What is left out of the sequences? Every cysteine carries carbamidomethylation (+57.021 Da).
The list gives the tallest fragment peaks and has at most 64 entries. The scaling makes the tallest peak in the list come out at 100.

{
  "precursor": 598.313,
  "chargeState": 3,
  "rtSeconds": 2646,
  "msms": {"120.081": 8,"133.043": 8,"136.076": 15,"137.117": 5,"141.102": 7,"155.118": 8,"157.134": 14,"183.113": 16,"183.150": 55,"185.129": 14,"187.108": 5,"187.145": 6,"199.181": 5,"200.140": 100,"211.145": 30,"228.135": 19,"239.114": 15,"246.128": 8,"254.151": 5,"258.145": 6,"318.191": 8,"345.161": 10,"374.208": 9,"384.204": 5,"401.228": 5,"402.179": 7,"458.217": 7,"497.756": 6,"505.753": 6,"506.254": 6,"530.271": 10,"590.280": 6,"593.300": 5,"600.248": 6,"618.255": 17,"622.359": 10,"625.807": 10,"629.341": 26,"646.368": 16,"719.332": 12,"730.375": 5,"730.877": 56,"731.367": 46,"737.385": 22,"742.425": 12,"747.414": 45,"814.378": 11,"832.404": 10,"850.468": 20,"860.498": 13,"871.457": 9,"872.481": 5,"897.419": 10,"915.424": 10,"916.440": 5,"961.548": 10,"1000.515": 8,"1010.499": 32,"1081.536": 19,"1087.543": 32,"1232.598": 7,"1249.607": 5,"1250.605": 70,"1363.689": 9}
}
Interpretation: THYSELTTLTSQYIK[+8.0142]
Estimated confidence: 98%
Not ruled out: nothing close
Mods: a heavy SILAC label on K15 | Backbone bonds with an ion: 7 of 14 | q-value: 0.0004 | Taxon: Homo sapiens | Order not fixed by the main ion series: T1-H2, S4-E5, L6-T7, S11-K15
Peak identities:
ion	m/z
y5	646.37
y6	747.41
y6^2+	374.21
y7	860.50
y8	961.55
b2	239.11
b3	402.18
b5	618.26
y1-H2O	137.12
y5-NH3	629.34
b5-H2O	600.25
b7-H2O	814.38
b8-H2O	915.42
b8-H2O^2+	458.22
imm Y	136.08

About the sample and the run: Taxon: Homo sapiens. Recorded for this sample: strain: PC-3; material: cells; extract: streptavidin pull-down of APEX-biotinylated proteins; silac mix: light empty-vector APEX control and heavy APEX-G3BP1. enzyme=trypsin. The instrument was Orbitrap Fusion Lumos, and the fragmentation method was HCD.